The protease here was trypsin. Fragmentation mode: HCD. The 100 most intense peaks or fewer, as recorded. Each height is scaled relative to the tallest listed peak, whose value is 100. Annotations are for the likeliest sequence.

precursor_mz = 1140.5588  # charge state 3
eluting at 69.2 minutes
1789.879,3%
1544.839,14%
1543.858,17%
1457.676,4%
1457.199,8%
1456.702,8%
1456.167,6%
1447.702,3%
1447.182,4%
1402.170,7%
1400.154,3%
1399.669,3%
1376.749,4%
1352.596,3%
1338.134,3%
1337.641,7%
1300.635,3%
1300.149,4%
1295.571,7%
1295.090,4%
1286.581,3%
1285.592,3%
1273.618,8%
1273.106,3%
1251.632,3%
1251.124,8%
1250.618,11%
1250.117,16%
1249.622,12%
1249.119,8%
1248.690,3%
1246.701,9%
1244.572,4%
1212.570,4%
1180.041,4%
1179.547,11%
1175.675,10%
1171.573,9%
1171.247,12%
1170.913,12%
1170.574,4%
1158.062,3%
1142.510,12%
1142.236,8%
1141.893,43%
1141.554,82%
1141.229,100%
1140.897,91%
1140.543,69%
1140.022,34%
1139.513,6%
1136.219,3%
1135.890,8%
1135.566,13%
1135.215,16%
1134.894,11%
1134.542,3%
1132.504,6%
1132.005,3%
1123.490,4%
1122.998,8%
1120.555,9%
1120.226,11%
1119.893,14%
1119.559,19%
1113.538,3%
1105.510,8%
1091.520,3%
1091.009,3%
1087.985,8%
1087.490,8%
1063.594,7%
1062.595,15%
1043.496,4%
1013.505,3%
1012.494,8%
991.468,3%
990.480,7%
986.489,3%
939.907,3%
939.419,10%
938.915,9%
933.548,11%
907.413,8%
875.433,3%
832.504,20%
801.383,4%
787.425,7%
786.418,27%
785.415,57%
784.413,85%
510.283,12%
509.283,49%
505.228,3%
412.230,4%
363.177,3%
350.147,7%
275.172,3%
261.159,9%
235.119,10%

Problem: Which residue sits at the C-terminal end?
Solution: It is lysine (K).

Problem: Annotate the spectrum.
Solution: 275.172 y(2) +QK, 412.230 y(3) +H, 509.283 y(4) +P, 832.504 y(7) +PLL, 933.548 y(8) +T, 1062.595 y(9) +E, 1175.675 y(10) +I, 1246.701 y(11) +A, 1543.858 y(14) +PAE, 1273.106 y(22)++, 1337.641 y(23)++ +E, 261.159 b(2) +LF, 505.228 b(4) +ED, 990.480 b(8), 1105.510 b(9) +D, 938.915 b(15)++, 1087.490 b(18)++ +PAE, 1122.998 b(19)++ +A, 1179.547 b(20)++ +I, 1399.669 b(24)++, 1285.592 b(22)-H2O++, 1447.182 b(25)-H2O++, 1447.702 b(25)-NH3++, 1134.542 p-H2O+++, 1134.894 p-NH3+++, 363.177 int. PHQ, 510.283 y(4) iso1, 939.419 b(15)++ iso1, 1063.594 y(9) iso1, 1087.985 b(18)++ iso1, 1123.490 b(19)++ iso1, 1180.041 b(20)++ iso1, 1273.618 y(22)++ iso1, 1338.134 y(23)++ iso1

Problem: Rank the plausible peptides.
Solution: LFEDLKEDDKTHEM(ox)EPAEAIETPLLPHQK, near certain, 99%